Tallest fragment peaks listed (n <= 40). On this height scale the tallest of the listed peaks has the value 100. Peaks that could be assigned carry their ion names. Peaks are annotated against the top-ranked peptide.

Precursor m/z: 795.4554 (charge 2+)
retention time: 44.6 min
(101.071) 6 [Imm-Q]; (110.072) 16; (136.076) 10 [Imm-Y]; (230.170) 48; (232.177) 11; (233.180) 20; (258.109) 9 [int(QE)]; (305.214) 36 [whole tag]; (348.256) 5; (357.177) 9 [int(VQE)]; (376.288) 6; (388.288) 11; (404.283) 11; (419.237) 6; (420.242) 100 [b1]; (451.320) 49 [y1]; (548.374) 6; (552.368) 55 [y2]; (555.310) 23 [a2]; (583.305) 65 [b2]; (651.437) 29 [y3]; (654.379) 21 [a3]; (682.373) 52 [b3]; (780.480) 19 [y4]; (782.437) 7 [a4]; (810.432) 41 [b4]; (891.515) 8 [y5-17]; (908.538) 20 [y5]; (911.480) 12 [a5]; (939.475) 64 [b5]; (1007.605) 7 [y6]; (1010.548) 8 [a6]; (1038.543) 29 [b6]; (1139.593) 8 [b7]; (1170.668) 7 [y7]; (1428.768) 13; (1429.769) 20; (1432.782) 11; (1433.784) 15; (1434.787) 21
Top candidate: [TMTpro]-DYVQEVTK[TMTpro] - 99%
Calculated monoisotopic mass: 1588.8958 Da
Precursor mass error: +0.3 ppm
Explained intensity: 76%
Backbone bonds with an ion: 7 of 7
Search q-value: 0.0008
Protein: Phosducin-like protein 3 (PDCL3, Q9H2J4)
Protein positions: 101-108
Organism: Homo sapiens
Order not fixed by the main ion series: none

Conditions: Species: Homo sapiens. Conditions of this sample: strain: PC3; fraction: 7. For digestion, trypsin was used. These are HCD spectra acquired on Q Exactive.